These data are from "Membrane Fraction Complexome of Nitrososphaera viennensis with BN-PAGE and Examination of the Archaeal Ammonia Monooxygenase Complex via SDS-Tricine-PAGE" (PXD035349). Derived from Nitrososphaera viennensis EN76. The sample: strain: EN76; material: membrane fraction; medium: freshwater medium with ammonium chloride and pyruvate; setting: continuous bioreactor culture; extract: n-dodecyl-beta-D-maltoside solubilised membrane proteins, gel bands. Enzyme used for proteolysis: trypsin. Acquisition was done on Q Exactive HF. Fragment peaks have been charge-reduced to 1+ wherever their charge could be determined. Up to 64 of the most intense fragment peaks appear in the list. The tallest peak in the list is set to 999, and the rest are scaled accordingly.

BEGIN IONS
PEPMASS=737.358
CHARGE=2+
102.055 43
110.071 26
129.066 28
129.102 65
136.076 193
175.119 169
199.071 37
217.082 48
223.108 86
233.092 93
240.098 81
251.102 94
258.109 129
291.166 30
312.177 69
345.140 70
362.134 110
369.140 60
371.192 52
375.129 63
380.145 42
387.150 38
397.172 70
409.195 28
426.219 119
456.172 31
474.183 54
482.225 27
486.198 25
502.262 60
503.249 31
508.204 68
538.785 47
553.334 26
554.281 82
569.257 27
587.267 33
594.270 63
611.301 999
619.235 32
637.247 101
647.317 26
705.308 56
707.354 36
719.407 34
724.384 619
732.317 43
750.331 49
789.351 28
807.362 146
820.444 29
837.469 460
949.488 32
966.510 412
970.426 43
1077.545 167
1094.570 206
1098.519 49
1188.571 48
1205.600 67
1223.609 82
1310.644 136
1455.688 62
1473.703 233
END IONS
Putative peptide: YSEQELIGQNHR 0.99
Modified residues: none | Elemental formula: C62H96N20O22 | Matched intensity: 85% | Backbone bonds with an ion: 11 of 11 | Species: Nitrososphaera viennensis | Observed mass: 1472.701 Da | Residues the ladder does not order: none
Assignments: 102.055 [immonium E], 110.071 [immonium H], 136.076 [immonium Y], 175.119 [y1], 199.071 [internal-SE-H2O], 217.082 [internal-SE], 223.108 [a2], 233.092 [b2-H2O], 240.098 [internal-EQ-H2O], 251.102 [b2], 258.109 [internal-EQ], 312.177 [y2], 345.140 [internal-SEQ], 362.134 [b3-H2O], 369.140 [internal-EQE-H2O], 371.192 [internal-QEL], 380.145 [b3], 387.150 [internal-EQE], 409.195 [y3-NH3], 426.219 [y3], 474.183 [internal-SEQE], 508.204 [b4], 538.785 [y9-H2O++], 554.281 [y4], 594.270 [y5-NH3], 611.301 [y5], 619.235 [b5-H2O], 637.247 [b5], 647.317 [y11-NH3++], 707.354 [y6-NH3], 724.384 [y6], 732.317 [b6-H2O], 750.331 [b6], 820.444 [y7-NH3], 837.469 [y7], 949.488 [y8-NH3], 966.510 [y8], 1077.545 [y9-NH3], 1094.570 [y9], 1205.600 [y10-H2O], 1223.609 [y10], 1310.644 [y11], 1473.703 [precursor]